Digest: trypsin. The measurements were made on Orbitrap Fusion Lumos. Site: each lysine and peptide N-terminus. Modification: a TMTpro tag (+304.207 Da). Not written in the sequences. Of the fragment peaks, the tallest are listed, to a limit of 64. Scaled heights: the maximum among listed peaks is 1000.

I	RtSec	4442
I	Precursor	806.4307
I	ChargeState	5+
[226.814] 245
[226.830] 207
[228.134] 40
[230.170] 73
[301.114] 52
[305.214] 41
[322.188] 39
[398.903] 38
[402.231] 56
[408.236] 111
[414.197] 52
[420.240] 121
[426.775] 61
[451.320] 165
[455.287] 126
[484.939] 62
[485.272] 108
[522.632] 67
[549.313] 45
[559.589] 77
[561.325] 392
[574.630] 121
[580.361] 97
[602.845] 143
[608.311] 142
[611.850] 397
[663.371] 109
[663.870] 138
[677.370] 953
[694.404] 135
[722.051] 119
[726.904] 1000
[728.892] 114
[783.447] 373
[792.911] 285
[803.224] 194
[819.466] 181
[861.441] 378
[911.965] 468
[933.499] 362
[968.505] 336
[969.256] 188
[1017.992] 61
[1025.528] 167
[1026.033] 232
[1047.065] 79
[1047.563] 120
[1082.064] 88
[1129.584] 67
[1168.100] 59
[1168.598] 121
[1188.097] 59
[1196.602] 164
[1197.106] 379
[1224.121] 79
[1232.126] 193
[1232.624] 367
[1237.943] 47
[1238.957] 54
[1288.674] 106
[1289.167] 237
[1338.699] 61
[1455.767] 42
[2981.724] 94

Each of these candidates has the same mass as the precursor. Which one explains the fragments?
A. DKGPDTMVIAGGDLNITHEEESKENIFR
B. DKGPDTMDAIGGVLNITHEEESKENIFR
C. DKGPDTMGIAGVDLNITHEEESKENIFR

DKGPDTMVIAGGDLNITHEEESKENIFR, choice A. Matched b and y ions by option: 26 for A, 20 for B and 20 for C.

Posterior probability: 99%
What each peak is: 228.134 int(LN) | 301.114 int(AGGD) | 305.214 intact tag | 322.188 y2 | 420.240 b1 | 426.775 b2^2+ | 455.287 b3^2+ | 549.313 y4 | 561.325 b5^2+ | 574.630 y11^3+ | 602.845 b6-H2O^2+ | 608.311 y12^3+ | 611.850 b6^2+ | 663.870 y8^2+ | 677.370 b7^2+ | 726.904 b8^2+ | 783.447 b9^2+ | 792.911 y10^2+ | 861.441 y11^2+ | 911.965 y12^2+ | 933.499 b13^2+ | 968.505 y13^2+ | 1025.528 y14^2+ | 1026.033 y14^2+ isotope | 1047.065 b15^2+ | 1047.563 b15^2+ isotope | 1082.064 y15^2+ | 1168.100 y17^2+ | 1168.598 y17^2+ isotope | 1188.097 y18-NH3^2+ | 1196.602 y18^2+ | 1197.106 y18^2+ isotope | 1232.126 y19^2+ | 1232.624 y19^2+ isotope | 1288.674 y20^2+ | 1289.167 y20^2+ isotope | 1455.767 y9